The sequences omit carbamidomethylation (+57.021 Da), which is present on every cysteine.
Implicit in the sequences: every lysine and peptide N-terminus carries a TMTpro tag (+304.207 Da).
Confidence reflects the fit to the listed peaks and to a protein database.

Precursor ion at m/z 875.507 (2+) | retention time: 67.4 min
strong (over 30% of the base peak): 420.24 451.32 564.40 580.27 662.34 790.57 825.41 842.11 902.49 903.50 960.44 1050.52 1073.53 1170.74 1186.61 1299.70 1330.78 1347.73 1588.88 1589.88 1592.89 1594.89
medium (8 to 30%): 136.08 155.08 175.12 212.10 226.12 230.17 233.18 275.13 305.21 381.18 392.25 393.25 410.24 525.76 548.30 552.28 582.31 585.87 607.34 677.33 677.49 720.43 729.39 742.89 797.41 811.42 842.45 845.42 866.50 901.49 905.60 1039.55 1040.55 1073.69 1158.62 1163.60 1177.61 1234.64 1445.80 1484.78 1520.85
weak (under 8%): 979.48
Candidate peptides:
  DCPPADLIIK - 0.99
Calculated monoisotopic mass: 1748.9992 Da; Matched intensity: 51%; Cleavages seen: 8 of 9; From protein: Glutathione S-transferase theta-1 (Gstt1, Q64471); Position in protein: 219-228; Species: Mus musculus; Measured neutral mass: 1748.999 Da; Order not shown by the fragments: P4-A5
Explained peaks:
mz,ion
420.24,b1
960.44,b6
451.32,y1
1170.74,y8
580.27,b2
564.40,y2
1186.61,b8
790.57,y4
1073.53,b7
1299.70,b9
1330.78,y9
677.49,y3
552.28,a2
1073.69,y7
585.87,y8(2+)
905.60,y5
866.50,precursor-H2O(2+)
677.33,b3
305.21,cleaved tag
381.18,int. PPAD
845.42,b5
607.34,int. PPADLI
392.25,a1
1158.62,a8

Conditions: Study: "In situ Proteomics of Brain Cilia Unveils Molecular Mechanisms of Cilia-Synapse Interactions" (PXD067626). Taxonomy: Mus musculus. Sample details: extract: streptavidin-enriched biotinylated proteins; fraction: fraction 5. For digestion, trypsin was used. Fragmented by HCD.